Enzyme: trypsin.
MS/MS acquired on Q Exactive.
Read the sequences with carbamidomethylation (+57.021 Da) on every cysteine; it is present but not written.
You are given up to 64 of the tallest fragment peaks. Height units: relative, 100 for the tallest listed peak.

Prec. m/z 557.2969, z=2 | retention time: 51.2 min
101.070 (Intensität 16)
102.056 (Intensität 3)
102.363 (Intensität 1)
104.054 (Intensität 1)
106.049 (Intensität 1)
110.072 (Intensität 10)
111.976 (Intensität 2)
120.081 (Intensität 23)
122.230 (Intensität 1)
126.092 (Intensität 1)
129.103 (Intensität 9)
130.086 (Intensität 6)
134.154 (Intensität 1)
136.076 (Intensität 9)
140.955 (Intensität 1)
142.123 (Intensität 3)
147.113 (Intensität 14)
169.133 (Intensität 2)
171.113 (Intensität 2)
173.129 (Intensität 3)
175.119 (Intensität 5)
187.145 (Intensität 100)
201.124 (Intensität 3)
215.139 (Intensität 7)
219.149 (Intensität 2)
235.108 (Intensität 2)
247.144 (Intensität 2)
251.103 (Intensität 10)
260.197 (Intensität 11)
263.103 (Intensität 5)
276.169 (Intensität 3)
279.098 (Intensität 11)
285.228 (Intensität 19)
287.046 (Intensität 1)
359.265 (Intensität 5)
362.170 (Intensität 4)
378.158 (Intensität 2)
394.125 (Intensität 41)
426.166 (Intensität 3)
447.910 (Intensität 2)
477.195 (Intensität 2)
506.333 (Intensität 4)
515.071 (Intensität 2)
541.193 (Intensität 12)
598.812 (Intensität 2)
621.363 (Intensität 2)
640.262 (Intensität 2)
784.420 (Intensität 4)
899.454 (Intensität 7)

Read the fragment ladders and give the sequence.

Neutral precursor mass: 1112.579 Da, from m/z 557.2969 at charge 2+.

y series, read from the C-terminus, starting from water plus a proton (19.018):
y1 147.113: +128.095 = K
y2 260.197: +113.084 = L/I
y3 359.265: +99.068 = V
y4 506.333: +147.068 = F
y5 621.363: +115.030 = D
y6 784.420: +163.057 = Y
y7 899.454: +115.034 = D
Remaining mass between the last y ion and MH+: 214.13 = a mass that would fit L/I + T

Reading, N- to C-terminus: [214.13]DYDFVLK (unresolved stretches are given as masses). L = Leu or Ile.

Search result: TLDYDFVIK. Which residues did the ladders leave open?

214.13 = TL (calculated 214.132)
Total: 1112.575 Da calculated, 1112.579 Da from the precursor.

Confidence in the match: 99%
Fragment matches:
a2: 187.145
int DYD: 394.125
Imm-F: 120.081
y1: 147.113
int DYDF: 541.193
int DY: 279.098
y2: 260.197
int DY-CO: 251.103
y1-H2O: 129.103
Imm-Y: 136.076
y7: 899.454
b2: 215.139
y1-NH3: 130.086
int DF: 263.103
y3: 359.265
y6: 784.420
y4: 506.333
int DFV: 362.170
int YDF: 426.166
int FV-CO: 219.149
y5: 621.363
int FV: 247.144
int DF-CO: 235.108